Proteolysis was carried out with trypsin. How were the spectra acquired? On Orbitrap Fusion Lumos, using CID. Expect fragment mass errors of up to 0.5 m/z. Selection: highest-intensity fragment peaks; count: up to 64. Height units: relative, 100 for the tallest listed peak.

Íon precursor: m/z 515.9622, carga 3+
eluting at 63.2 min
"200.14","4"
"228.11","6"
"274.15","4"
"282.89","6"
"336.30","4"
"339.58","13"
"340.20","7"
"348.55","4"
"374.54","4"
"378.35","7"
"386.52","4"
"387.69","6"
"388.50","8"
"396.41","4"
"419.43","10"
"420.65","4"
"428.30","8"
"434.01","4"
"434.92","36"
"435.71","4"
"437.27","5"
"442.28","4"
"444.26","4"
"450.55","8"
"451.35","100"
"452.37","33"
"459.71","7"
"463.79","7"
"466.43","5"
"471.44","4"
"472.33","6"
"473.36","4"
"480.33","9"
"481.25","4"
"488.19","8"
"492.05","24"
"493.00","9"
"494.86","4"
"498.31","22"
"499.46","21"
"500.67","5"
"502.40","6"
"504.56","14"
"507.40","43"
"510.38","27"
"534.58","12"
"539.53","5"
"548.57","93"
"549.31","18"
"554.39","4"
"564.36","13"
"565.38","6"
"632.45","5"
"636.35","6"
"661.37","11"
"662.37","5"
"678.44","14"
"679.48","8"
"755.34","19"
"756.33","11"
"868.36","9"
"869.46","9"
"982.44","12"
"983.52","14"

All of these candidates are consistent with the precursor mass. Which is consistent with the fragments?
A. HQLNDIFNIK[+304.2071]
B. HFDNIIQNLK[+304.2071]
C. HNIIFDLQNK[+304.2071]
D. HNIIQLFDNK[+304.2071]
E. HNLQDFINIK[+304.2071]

E = HNLQDFINIK[+304.2071]. For the b and y ions, the match counts are 11 for A, 11 for B, 5 for C, 6 for D and 14 for E.

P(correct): 0.98
Interpreted peaks:
378.35 b6(2+)
434.92 b7(2+)
451.35 y1
452.37 y1 13C
492.05 b8(2+)
548.57 b9(2+)
564.36 y2
565.38 y2 13C
661.37 y3-NH3
662.37 y3-NH3 13C
678.44 y3
679.48 y3 13C
755.34 b6
756.33 b6 13C
868.36 b7
982.44 b8